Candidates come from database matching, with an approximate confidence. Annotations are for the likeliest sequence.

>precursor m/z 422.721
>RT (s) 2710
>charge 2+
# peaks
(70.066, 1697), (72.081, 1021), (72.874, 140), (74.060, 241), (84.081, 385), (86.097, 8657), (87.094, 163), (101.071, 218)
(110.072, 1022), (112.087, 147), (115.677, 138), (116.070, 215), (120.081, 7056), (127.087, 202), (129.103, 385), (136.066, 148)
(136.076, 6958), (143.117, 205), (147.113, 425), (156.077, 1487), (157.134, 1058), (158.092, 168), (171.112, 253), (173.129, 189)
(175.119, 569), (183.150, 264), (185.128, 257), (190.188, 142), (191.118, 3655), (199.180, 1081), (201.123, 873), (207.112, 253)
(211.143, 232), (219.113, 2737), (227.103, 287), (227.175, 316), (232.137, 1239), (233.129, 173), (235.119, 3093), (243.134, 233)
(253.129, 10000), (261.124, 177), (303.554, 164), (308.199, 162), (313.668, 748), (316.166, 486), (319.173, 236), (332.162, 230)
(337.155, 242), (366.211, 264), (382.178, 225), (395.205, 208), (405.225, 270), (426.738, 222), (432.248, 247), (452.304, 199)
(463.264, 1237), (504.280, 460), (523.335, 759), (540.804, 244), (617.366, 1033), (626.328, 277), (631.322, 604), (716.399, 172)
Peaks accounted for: [(156.077, "y1"), (253.129, "y2"), (366.211, "y3"), (463.264, "y4"), (232.137, "y4^2+"), (626.328, "y5"), (313.668, "y5^2+"), (219.113, "b2"), (382.178, "b3"), (235.119, "y2-H2O"), (191.118, "a2"), (183.150, "int. PI-CO"), (211.143, "int. PI"), (233.129, "int. YP-CO"), (261.124, "int. YP"), (308.199, "int. PIP"), (332.162, "int. AYP"), (70.066, "P immonium"), (86.097, "L/I immonium"), (110.072, "H immonium"), (120.081, "F immonium"), (136.076, "Y immonium")]
Candidate: FAYPIPH
Confidence in the match: probable
Modifications: none | Intensity explained: 77% | Bonds covered: 5 of 6 | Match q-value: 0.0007 | Cleavage: one end was not made by the enzyme | Residues the ladder does not order: F1-A2

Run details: The sample was prepared from Bos taurus. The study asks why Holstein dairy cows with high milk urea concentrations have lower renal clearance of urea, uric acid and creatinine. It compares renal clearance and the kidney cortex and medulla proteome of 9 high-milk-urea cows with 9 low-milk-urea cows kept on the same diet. Recorded for this sample: strain: German Holstein; material: kidney cortex and medulla; medium: total mixed ration, 15% crude protein. Digestion protease: trypsin. These spectra were measured on Q Exactive HF.